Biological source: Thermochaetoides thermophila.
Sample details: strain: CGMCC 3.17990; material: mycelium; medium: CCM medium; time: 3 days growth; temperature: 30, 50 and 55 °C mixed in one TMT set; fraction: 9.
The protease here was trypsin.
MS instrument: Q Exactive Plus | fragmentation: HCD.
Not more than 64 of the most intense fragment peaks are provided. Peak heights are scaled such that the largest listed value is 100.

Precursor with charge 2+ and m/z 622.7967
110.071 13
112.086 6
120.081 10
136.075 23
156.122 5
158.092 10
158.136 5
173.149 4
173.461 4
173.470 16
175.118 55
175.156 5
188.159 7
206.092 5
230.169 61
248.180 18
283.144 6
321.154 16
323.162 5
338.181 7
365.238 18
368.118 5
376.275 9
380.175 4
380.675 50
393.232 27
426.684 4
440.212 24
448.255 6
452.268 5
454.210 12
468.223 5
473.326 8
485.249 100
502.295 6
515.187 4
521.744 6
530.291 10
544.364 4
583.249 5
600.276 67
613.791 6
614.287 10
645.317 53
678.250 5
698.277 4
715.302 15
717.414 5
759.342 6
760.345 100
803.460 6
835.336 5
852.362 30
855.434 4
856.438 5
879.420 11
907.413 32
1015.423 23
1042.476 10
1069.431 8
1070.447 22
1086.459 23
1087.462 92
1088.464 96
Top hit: (tmt)-YHDDFYR (confidence 99%)
PTMs: a TMT 6/10/11-plex tag on the N-terminus | Molecular formula: C55[13C]4H78N13[15N]O16 | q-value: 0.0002 | Order not fixed by the main ion series: none
Ions assigned:
110.071  imm H
112.086  imm R-NH3
120.081  imm F
136.075  imm Y
158.092  y1-NH3
175.118  y1
230.169  tag ion
321.154  y2-NH3
338.181  y2
365.238  a1
368.118  int. HDD
380.675  b4 2+
393.232  b1
426.684  y6 2+
454.210  b5 2+
468.223  y3-NH3
485.249  y3
502.295  a2
515.187  int. HDDF
530.291  b2
583.249  y4-NH3
600.276  y4
613.791  prec-H2O 2+
614.287  prec-NH3 2+
645.317  b3
698.277  y5-NH3
715.302  y5
760.345  b4
835.336  y6-NH3
852.362  y6
879.420  a5
907.413  b5